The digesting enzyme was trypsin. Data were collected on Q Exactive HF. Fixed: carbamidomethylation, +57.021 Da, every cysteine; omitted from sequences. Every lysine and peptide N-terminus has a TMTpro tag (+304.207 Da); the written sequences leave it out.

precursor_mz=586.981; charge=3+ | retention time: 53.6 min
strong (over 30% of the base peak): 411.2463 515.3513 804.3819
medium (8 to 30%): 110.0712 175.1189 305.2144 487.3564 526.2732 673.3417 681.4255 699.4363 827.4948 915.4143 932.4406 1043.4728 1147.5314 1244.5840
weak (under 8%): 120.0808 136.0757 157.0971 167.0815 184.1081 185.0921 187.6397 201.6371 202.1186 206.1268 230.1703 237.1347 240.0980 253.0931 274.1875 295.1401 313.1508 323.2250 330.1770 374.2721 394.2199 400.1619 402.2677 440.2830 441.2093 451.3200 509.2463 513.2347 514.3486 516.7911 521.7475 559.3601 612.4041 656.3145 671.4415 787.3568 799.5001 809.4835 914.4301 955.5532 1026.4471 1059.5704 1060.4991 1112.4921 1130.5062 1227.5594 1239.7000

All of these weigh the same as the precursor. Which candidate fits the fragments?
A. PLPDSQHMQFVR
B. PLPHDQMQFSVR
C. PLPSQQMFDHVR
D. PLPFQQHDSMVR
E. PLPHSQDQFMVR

Option C: PLPSQQMFDHVR.

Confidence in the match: confident, 99%
Fragment ions: 175.1189 -> y1; 274.1875 -> y2; 411.2463 -> y3; 206.1268 -> y3++; 526.2732 -> y4; 673.3417 -> y5; 804.3819 -> y6; 932.4406 -> y7; 1060.4991 -> y8; 1147.5314 -> y9; 1244.5840 -> y10; 402.2677 -> b1; 515.3513 -> b2; 612.4041 -> b3; 699.4363 -> b4; 827.4948 -> b5; 955.5532 -> b6; 394.2199 -> y3-NH3; 509.2463 -> y4-NH3; 656.3145 -> y5-NH3; 787.3568 -> y6-NH3; 914.4301 -> y7-H2O; 915.4143 -> y7-NH3; 1043.4728 -> y8-NH3; 521.7475 -> y8-H2O++; 1130.5062 -> y9-NH3; 1227.5594 -> y10-NH3; 681.4255 -> b4-H2O; 809.4835 -> b5-H2O; 374.2721 -> a1; 487.3564 -> a2; 671.4415 -> a4; 799.5001 -> a5; 157.0971 -> internal-PS-CO; 167.0815 -> internal-PS-H2O; 185.0921 -> internal-PS; 237.1347 -> internal-HV; 253.0931 -> internal-DH; 295.1401 -> internal-PSQ-H2O; 313.1508 -> internal-PSQ; 400.1619 -> internal-FDH; 441.2093 -> internal-PSQQ; 110.0712 -> H immonium; 120.0808 -> F immonium; 305.2144 -> cleaved tag